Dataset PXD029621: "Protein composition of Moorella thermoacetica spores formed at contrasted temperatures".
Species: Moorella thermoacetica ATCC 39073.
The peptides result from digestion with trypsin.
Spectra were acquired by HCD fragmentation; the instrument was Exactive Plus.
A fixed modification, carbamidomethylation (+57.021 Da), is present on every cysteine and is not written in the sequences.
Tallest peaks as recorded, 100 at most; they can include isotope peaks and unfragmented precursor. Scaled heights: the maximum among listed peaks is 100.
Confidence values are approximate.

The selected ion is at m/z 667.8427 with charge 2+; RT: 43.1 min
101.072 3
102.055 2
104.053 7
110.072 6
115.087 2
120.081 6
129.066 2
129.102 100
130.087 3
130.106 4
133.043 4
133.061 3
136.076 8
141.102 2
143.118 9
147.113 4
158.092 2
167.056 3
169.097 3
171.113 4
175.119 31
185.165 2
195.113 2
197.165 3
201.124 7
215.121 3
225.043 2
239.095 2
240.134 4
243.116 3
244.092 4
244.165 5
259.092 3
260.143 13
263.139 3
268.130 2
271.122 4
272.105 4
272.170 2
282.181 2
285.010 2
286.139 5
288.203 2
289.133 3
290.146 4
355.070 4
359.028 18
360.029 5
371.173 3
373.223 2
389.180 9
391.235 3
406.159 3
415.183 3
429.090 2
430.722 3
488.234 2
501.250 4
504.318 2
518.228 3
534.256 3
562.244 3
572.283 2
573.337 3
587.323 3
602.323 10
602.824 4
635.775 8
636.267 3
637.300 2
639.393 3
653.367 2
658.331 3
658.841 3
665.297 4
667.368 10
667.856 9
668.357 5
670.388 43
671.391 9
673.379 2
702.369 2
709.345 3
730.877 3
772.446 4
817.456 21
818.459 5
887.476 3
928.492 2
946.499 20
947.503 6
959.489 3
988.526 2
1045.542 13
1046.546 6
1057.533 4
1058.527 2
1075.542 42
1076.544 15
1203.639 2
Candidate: MKEEFPAIVDR
Confidence: confident
Other candidates: none close
Modified residues: none; Calculated mass: 1333.6700 Da; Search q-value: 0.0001; Precursor neutral mass: 1333.671 Da; Order not shown by the fragments: A7-V9
Identified fragments: 175.12: y1+, 290.15: y2+, 573.34: y5+, 670.39: y6+, 817.46: y7+, 946.50: y8+, 1075.54: y9+, 1203.64: y10+, 602.32: y10++, 260.14: b2+, 518.23: b4+, 665.30: b5+, 1045.54: b9+, 158.09: y1-NH3+, 653.37: y6-NH3+, 928.49: y8-H2O+, 1057.53: y9-H2O+, 243.12: b2-NH3+, 371.17: b3-H2O+, 637.30: a5+, 658.84: parent-H2O++, 141.10: int(PA-CO), 169.10: int(PA), 259.09: int(EE), 282.18: int(PAI), 406.16: int(EEF), 534.26: int(KEEF), 102.06: imm(E), 104.05: imm(M), 120.08: imm(F), 602.82: y10++ isotope, 671.39: y6+ isotope, 818.46: y7+ isotope, 947.50: y8+ isotope, 1046.55: b9+ isotope, 1076.54: y9+ isotope